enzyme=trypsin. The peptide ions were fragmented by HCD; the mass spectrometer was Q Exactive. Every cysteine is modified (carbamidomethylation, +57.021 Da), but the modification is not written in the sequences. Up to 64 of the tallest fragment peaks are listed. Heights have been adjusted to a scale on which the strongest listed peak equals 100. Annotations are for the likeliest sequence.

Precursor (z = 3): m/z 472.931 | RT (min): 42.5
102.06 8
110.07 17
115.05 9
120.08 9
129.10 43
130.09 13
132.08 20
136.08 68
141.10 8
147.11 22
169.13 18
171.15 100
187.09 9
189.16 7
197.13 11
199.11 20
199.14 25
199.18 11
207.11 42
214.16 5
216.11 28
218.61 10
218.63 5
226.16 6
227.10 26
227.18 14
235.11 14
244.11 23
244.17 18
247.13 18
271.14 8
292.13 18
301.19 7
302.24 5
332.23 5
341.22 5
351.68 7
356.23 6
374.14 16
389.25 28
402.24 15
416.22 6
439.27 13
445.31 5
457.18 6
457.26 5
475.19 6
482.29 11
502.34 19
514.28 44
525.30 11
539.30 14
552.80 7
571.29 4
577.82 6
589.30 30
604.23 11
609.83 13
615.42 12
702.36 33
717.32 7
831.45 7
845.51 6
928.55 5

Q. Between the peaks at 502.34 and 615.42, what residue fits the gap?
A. Gap 113.08: leucine or isoleucine (L/I), residue mass 113.08.

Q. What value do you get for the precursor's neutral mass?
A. 1415.771 Da, the result of (m/z minus 1.00728) times 3.

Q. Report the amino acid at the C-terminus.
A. The residue is lysine (K).

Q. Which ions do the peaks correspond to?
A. 147.11 (y1); 389.25 (y2); 502.34 (y3); 615.42 (y4); 845.51 (y6); 609.83 (y9++); 199.14 (b2); 129.10 (y1-H2O); 130.09 (y1-NH3); 928.55 (y7-CH4SO); 577.82 (y9-CH4SO++); 171.15 (a2); 374.14 (internal PEM[Oxidation]); 457.26 (internal TEIL); 475.19 (internal PEM[Oxidation]T); 604.23 (internal PEM[Oxidation]TE); 717.32 (internal PEM[Oxidation]TEI); 102.06 (imm E)

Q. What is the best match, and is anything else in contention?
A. VVPEM[Oxidation]TEILK[GG]K
Match probability: 99%
Alternative assignments: nothing close

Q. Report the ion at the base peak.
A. mz=171.15; ion=a2; description=the first 2 residues (VV), charge 1+, minus CO

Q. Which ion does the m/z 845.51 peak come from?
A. Peak m/z 845.51 -> y6: the last 6 residues (TEILKK), charge 1+.